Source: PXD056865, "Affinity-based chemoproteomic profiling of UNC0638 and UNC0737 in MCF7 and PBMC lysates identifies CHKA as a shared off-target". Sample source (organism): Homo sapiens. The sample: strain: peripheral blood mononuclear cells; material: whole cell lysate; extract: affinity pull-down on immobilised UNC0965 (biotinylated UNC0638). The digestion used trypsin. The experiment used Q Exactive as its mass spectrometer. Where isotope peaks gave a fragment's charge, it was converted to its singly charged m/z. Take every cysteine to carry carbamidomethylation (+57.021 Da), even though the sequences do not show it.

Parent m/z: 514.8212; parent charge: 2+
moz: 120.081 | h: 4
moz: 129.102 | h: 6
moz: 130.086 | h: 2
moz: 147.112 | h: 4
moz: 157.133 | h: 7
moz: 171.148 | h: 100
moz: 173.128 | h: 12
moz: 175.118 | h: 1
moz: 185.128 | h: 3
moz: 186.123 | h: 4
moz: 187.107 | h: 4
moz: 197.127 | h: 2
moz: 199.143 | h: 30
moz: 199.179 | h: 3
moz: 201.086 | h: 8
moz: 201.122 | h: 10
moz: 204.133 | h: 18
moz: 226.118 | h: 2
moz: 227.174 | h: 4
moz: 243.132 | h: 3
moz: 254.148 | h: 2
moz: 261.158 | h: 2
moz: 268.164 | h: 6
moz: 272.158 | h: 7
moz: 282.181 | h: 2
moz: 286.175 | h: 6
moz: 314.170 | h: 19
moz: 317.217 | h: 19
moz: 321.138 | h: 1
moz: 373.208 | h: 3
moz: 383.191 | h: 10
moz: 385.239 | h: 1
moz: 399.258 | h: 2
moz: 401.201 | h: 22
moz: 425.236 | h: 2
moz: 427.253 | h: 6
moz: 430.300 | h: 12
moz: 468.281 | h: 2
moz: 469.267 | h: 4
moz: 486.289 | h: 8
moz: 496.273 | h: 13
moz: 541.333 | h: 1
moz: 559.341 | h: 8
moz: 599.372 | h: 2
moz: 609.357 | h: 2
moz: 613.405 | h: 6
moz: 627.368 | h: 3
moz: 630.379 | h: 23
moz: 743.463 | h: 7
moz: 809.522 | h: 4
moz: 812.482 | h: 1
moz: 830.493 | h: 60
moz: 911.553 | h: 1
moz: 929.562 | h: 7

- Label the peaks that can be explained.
  y1+ +K (147.112) | y2+ +G (204.133) | y3+ +I (317.217) | y4+ +L (430.300) | y5+ +E (559.341) | y6+ +A (630.379) | y7+ +L (743.463) | y8+ +S (830.493) | y9+ +V (929.562) | b2+ +VV (199.143) | b3+ +S (286.175) | b4+ +L (399.258) | y1-H2O+ (129.102) | y1-NH3+ (130.086) | y2-H2O+ (186.123) | y2-NH3+ (187.107) | y5-H2O+ (541.333) | y8-H2O+ (812.482) | y9-H2O+ (911.553) | b3-H2O+ (268.164) | a2+ (171.148) | int LA-CO (157.133) | int SL-CO (173.128) | int LA (185.128) | int LI-CO (199.179) | int AE (201.086) | int SL (201.122) | int LI (227.174) | int EL (243.132) | int SLA-H2O (254.148) | int SLA (272.158) | int LAE (314.170) | int SLAE (401.201) | int LAEL (427.253)

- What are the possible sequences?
  VVSLAELIGK 99%

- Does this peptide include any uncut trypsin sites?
  Missed sites: 0.

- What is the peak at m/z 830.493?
  That's y8+ at m/z 830.493, in other words the last 8 residues (SLAELIGK), charge 1+.